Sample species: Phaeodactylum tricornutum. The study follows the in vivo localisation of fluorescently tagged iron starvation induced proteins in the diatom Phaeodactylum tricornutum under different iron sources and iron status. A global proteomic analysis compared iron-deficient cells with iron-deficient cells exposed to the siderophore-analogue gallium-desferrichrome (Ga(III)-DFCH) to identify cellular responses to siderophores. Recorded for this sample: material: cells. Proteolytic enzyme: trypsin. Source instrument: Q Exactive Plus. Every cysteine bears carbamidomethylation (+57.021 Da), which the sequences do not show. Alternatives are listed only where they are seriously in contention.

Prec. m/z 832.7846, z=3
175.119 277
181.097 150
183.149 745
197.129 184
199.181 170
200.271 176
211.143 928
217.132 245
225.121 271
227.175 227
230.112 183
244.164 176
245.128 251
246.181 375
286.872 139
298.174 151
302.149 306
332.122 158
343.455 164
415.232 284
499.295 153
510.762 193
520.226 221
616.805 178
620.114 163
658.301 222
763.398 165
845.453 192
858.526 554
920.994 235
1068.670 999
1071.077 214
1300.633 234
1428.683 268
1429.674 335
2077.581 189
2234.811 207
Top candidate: LPFGLQLSDGSYQPLTVLEAVVK and a sodium ion in place of a proton (+21.982 Da), position not fixed by the fragments
Confidence: low
Alternative assignments: none
Assigned peaks: {"a2": 183.149, "b2": 211.143, "internal PF-CO": 217.132, "internal PF": 245.128, "y2": 246.181, "internal PFG": 302.149, "b4": 415.232, "y8": 858.526, "y17++": 920.994, "y10": 1068.670, "b12": 1300.633, "b13": 1428.683, "b13 M+1": 1429.674}